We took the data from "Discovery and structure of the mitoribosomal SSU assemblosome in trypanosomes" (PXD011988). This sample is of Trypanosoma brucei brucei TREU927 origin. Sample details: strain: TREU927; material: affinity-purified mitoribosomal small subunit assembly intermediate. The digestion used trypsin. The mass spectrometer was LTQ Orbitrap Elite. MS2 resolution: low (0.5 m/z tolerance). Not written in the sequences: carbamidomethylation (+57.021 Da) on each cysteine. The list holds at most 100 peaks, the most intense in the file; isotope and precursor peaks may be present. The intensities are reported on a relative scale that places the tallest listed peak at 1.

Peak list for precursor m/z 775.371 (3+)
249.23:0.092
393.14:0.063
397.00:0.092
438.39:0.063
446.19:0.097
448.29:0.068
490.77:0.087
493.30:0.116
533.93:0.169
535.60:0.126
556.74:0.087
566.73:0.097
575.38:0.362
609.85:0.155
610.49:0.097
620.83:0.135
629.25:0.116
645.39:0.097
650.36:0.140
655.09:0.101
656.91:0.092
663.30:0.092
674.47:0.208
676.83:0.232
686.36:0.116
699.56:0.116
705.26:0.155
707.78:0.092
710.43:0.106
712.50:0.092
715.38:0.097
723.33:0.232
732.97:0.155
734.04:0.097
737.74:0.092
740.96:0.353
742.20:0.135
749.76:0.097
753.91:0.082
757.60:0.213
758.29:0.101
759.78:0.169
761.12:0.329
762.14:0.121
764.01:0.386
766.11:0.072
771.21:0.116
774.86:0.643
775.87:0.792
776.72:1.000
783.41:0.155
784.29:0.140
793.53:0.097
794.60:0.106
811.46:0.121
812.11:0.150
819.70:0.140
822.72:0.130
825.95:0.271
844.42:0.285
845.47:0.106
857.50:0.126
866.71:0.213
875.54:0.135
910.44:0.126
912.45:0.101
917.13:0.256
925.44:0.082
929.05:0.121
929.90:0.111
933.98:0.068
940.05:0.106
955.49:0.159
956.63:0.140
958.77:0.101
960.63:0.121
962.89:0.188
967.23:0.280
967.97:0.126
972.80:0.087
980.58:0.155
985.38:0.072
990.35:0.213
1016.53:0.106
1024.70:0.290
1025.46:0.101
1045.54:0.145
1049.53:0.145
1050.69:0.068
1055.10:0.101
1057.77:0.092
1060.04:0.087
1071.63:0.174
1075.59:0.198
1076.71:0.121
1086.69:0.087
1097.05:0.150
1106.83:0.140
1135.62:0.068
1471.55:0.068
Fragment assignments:
446.19  y4
575.38  y5
674.47  y6
972.80  y9
822.72  y14^2+
967.23  y17^2+
1024.70  y18^2+
493.30  b4
825.95  b14^2+
875.54  b15^2+
940.05  b16^2+
1075.59  b19^2+
663.30  b6-H2O
249.23  a2
676.83  b11^2+ or y12^2+
740.96  y13^2+ or b12^2+
844.42  b7 or y8
955.49  b8-H2O or y9-NH3
Match: LYDTTSYEEVIQAVVESIAR, carrying a calcium ion in place of two protons (+37.947 Da) at an undetermined site
Confidence: 90%
Could also be: none
Protein match: Uncharacterized protein (Tb07.13M20.300, Q57YB5)
Taxon: Trypanosoma brucei
Precursor neutral mass: 2323.091 Da